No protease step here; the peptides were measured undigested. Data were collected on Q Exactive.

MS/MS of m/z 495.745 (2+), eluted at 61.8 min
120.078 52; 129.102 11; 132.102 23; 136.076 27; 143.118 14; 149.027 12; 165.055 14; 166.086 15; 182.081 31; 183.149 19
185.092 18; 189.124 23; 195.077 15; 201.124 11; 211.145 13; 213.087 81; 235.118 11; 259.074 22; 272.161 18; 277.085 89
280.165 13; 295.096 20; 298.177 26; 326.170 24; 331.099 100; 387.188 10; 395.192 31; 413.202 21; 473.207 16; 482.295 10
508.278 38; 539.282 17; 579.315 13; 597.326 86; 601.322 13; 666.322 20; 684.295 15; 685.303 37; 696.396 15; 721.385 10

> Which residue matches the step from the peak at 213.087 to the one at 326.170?
The two peaks differ by 113.083; this matches leucine or isoleucine (L/I), residue mass 113.084.

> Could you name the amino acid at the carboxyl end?
M = methionine.

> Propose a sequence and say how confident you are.
DPISLAVEM(ox)
Reliability: 99%
Other candidates: nothing close

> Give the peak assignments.
183.149 internal PI-CO
185.092 a2
195.077 b2-H2O
201.124 internal IS
211.145 internal PI
213.087 b2
272.161 internal SLA
277.085 y2-H2O
295.096 y2
298.177 a3
326.170 b3
395.192 b4-H2O
413.202 b4
482.295 internal PISLA
508.278 b5-H2O
579.315 b6-H2O
597.326 b6
601.322 y6-CH4SO
696.396 b7

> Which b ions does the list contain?
b2, b3, b4, b6 and b7.

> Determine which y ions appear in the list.
y2.